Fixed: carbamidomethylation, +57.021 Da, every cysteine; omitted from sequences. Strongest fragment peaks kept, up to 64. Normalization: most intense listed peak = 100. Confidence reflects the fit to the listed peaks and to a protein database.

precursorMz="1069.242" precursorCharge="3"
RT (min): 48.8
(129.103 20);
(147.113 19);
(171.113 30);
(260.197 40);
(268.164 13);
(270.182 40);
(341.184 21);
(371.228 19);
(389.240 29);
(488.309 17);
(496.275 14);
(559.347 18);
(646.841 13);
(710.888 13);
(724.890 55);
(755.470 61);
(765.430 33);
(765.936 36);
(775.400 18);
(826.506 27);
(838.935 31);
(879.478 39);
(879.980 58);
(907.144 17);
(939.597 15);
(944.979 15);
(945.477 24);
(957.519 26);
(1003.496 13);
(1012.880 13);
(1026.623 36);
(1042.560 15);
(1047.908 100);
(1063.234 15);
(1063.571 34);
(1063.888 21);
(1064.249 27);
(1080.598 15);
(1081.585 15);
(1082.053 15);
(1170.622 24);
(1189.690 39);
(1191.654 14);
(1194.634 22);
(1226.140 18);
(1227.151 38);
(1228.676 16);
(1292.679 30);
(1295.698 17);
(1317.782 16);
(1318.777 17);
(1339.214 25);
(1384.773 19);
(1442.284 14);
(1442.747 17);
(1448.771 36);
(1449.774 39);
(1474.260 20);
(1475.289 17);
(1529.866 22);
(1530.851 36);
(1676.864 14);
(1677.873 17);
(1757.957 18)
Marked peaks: 147.113 (y1) | 260.197 (y2) | 389.240 (y3) | 488.309 (y4) | 559.347 (y5) | 755.470 (y7) | 826.506 (y8) | 939.597 (y9) | 1026.623 (y10) | 1189.690 (y11) | 1317.782 (y12) | 1529.866 (y14) | 765.430 (y14^2+) | 1757.957 (y16) | 879.478 (y16^2+) | 957.519 (y18^2+) | 1063.571 (y20^2+) | 171.113 (b2) | 270.182 (b3) | 1080.598 (b10) | 1292.679 (b12) | 646.841 (b12^2+) | 1448.771 (b14) | 724.890 (b14^2+) | 1676.864 (b16) | 838.935 (b16^2+) | 944.979 (b18^2+) | 1226.140 (b23^2+) | 129.103 (y1-18) | 371.228 (y3-18) | 1228.676 (b12-64) | 1384.773 (b14-64) | 1082.053 (b20-17^2+) | 1047.908 (parent-64^3+) | 1063.234 (parent-18^3+) | 268.164 (internal APV) | 341.184 (internal PDK) | 496.275 (internal PVAVE) | 765.936 (y14^2+ iso1) | 879.980 (y16^2+ iso1) | 945.477 (b18^2+ iso1) | 1318.777 (y12 iso1) | 1449.774 (b14 iso1) | 1677.873 (b16 iso1)
Best candidate: AVVLM[Oxidation]SHLGRPDGVPMPDKYSLAPVAVELK [confident]
Chemical formula: C144H237N37O41S2 | Monoisotopic mass: 3204.7039 Da | Explained intensity: 76% | Bond coverage: 17 of 29 | Protein's organism: Homo sapiens | Neutral mass: 3204.704 Da

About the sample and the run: Material from Homo sapiens was analysed. The enzyme used for digestion was trypsin. Ion dissociation was performed by HCD.